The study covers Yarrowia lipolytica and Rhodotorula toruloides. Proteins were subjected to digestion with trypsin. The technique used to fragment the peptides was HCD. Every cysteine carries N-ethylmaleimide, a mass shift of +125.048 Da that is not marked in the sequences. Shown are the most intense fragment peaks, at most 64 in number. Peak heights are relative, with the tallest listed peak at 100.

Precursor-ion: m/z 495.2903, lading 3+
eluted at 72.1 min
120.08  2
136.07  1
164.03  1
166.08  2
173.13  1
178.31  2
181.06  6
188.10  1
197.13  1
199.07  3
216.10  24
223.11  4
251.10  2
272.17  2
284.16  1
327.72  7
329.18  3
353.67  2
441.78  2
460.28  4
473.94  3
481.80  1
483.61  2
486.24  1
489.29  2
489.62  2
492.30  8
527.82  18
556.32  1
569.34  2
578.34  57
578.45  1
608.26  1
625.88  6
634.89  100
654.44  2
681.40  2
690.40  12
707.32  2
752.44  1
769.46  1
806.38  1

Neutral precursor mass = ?
The m/z less the proton mass (1.00728), all multiplied by 3, is 1482.849 Da.

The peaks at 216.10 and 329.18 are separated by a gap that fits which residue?
Gap of 113.08 observed, consistent with residue mass 113.08 for leucine or isoleucine (L/I).

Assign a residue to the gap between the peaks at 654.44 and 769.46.
Gap 115.02: aspartate (D), residue mass 115.03.

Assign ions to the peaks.
188.10 a2 | 199.07 b2-NH3 | 216.10 b2 | 272.17 y2 | 327.72 y5++ | 329.18 b3 | 441.78 y7++ | 489.29 prec-H2O+++ | 489.62 prec-NH3+++ | 492.30 y8++ | 527.82 y9++ | 569.34 y10-H2O++ | 578.34 y10++ | 625.88 y11-H2O++ | 634.89 y11++ | 654.44 y5 | 690.40 y12-NH3++ | 752.44 y6-NH3 | 769.46 y6

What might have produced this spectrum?
SQLTATLDLLRPR
Confidence in the match: firm, 99%

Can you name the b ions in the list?
b2 and b3.

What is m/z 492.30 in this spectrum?
Peak at m/z 492.30, assigned y8++: the last 8 residues (TLDLLRPR), charge 2+.

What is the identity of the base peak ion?
The identity of the m/z 634.89 peak is y11++: the last 11 residues (LTATLDLLRPR), charge 2+.